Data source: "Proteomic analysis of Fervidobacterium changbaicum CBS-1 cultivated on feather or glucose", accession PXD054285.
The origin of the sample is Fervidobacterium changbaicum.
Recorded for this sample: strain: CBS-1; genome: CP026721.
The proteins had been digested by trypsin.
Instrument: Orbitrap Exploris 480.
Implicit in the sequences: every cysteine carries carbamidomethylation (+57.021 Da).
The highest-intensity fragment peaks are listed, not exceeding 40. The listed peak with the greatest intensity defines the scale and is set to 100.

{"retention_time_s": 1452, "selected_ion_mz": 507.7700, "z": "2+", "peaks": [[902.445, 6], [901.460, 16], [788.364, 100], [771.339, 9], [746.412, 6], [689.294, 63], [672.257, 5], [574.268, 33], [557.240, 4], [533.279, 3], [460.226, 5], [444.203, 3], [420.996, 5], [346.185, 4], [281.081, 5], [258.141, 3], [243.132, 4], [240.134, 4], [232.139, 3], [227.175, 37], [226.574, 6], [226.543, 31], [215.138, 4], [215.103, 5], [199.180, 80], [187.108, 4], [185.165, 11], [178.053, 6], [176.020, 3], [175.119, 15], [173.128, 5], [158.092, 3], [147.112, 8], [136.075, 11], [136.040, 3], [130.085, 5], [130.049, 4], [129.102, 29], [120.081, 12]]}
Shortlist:
#1 LLVDNNNGR	99%
PTMs: none | Elemental formula: C41H71N15O15 | Calculated monoisotopic mass: 1013.5254 Da | Precursor error: +0.0 ppm | Explained intensity: 65% | Bond coverage: 7 of 8 | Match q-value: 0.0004 | Protein match: ABC transporter substrate-binding protein (CBS1_00490, A0ABX5QPM8) | Protein's organism: Fervidobacterium changbaicum | Stretches of unproven order: none
Peak assignments: 175.119 y1 | 232.139 y2 | 346.185 y3 | 460.226 y4 | 574.268 y5 | 689.294 y6 | 788.364 y7 | 227.175 b2 | 158.092 y1-NH3 | 557.240 y5-NH3 | 771.339 y7-NH3 | 199.180 a2 | 187.108 int. VD-CO | 215.103 int. VD